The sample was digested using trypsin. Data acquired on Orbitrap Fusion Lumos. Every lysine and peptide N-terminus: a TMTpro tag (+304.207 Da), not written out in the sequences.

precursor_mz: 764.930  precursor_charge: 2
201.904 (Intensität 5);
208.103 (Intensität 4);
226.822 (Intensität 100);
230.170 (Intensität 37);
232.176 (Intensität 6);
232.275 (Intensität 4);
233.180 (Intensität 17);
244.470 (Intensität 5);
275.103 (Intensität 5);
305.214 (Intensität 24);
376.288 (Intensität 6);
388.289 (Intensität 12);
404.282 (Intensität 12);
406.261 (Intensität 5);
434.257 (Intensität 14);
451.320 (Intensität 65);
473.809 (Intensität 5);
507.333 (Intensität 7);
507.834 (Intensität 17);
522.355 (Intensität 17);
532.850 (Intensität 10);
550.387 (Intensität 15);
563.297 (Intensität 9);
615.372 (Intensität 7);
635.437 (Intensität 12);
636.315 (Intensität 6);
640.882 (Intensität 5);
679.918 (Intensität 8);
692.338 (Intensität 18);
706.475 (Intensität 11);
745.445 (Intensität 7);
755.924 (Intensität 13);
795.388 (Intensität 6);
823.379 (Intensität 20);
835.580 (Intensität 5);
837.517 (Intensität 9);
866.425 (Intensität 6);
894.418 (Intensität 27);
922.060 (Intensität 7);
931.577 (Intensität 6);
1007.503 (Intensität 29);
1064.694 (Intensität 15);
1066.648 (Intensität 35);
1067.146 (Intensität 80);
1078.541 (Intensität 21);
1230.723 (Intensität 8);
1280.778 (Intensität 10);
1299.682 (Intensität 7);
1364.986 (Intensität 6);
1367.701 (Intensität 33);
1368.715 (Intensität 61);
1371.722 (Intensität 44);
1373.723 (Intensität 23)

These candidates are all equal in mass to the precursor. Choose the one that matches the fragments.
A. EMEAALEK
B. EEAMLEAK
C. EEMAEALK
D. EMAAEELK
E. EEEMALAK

Result: E, EEEMALAK. The matched b and y ions number 3 for A, 6 for B, 6 for C, 3 for D and 12 for E.

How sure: 0.99
Assignments:
- 305.214: intact tag
- 406.261: a1
- 434.257: b1
- 451.320: y1
- 522.355: y2
- 563.297: b2
- 635.437: y3
- 692.338: b3
- 706.475: y4
- 755.924: precursor-18^2+
- 795.388: a4
- 823.379: b4
- 837.517: y5
- 866.425: a5
- 894.418: b5
- 1007.503: b6
- 1078.541: b7